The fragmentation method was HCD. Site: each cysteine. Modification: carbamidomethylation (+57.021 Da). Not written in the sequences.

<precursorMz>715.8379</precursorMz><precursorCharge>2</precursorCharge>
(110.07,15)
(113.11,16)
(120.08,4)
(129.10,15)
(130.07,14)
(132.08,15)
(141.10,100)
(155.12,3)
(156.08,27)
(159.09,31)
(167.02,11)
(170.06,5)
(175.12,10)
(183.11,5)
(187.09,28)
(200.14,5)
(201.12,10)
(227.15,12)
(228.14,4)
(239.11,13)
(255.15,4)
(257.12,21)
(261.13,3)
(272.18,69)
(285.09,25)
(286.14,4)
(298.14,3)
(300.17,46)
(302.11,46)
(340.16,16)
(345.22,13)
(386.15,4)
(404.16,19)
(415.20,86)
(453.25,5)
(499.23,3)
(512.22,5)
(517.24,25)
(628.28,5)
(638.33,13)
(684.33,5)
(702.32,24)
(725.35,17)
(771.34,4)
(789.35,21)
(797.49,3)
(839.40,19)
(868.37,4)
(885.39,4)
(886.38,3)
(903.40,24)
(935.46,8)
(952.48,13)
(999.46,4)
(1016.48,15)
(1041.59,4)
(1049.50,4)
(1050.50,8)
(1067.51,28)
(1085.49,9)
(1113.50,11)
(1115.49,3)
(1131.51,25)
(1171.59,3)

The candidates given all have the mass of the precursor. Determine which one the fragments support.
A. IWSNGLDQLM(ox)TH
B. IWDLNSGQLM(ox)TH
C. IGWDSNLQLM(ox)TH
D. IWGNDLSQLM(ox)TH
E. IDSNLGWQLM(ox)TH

Select B (IWDLNSGQLM(ox)TH). The b and y ions that match come to 6 for A, 11 for B, 4 for C, 6 for D and 4 for E.

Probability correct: 0.99
Assigned peaks: imm H = 110.07, y1 = 156.08, imm W = 159.09, internal LN-28 = 200.14, internal LN = 228.14, y2-18 = 239.11, y2 = 257.12, internal LM(ox) = 261.13, a2 = 272.18, b2 = 300.17, internal WD = 302.11, y3-64 = 340.16, y3-18 = 386.15, y3 = 404.16, b3 = 415.20, y4-64 = 453.25, y4-18 = 499.23, y4 = 517.24, y5-17 = 628.28, y6-64 = 638.33, y6 = 702.32, y7-64 = 725.35, y7-18 = 771.34, y7 = 789.35, y8-64 = 839.40, y8-17 = 886.38, y8 = 903.40, y9-64 = 952.48, y9-17 = 999.46, y9 = 1016.48, y10-64 = 1067.51, y10-18 = 1113.50, y10 = 1131.51